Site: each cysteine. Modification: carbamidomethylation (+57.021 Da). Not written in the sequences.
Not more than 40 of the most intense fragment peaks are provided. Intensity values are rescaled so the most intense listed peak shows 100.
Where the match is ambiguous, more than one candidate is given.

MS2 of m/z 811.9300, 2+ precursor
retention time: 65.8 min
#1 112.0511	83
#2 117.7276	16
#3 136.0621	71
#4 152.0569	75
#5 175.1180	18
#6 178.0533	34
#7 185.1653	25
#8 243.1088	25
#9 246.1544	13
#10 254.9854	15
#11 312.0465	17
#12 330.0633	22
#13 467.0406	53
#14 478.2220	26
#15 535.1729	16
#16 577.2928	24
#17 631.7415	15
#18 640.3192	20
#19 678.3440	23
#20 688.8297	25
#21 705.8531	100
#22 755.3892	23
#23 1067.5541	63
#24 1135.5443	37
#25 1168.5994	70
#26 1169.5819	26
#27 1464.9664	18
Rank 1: LVNQTGGFKTVSSER - 99%
PTMs: none; Molecular formula: C69H115N21O24; Monoisotopic mass: 1621.8424 Da; Explained intensity: 44%; Bonds covered: 8 of 14; Residues whose order the peaks leave open: N3-Q4, G6-K9, S12-E14
Peak annotations:
#1 112.0511	83 <?>
#2 117.7276	16 <?>
#3 136.0621	71 <?>
#4 152.0569	75 <?>
#5 175.1180	18 <y1>
#6 178.0533	34 <?>
#7 185.1653	25 <a2>
#8 243.1088	25 <int. NQ>
#9 246.1544	13 <?>
#10 254.9854	15 <?>
#11 312.0465	17 <?>
#12 330.0633	22 <?>
#13 467.0406	53 <?>
#14 478.2220	26 <y4>
#15 535.1729	16 <?>
#16 577.2928	24 <y5>
#17 631.7415	15 <?>
#18 640.3192	20 <y12-NH3^2>
#19 678.3440	23 <y6>
#20 688.8297	25 <?>
#21 705.8531	100 <y13^2>
#22 755.3892	23 <y14^2>
#23 1067.5541	63 <y10>
#24 1135.5443	37 <?>
#25 1168.5994	70 <y11>
#26 1169.5819	26 <?>
#27 1464.9664	18 <?>

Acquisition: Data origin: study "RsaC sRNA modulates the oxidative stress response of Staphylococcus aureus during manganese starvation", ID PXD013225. Organism of origin: Staphylococcus aureus. Sample details: material: cytoplasmic proteins; method: label-free nanoLC-MS/MS. The peptides come from proteins digested with trypsin.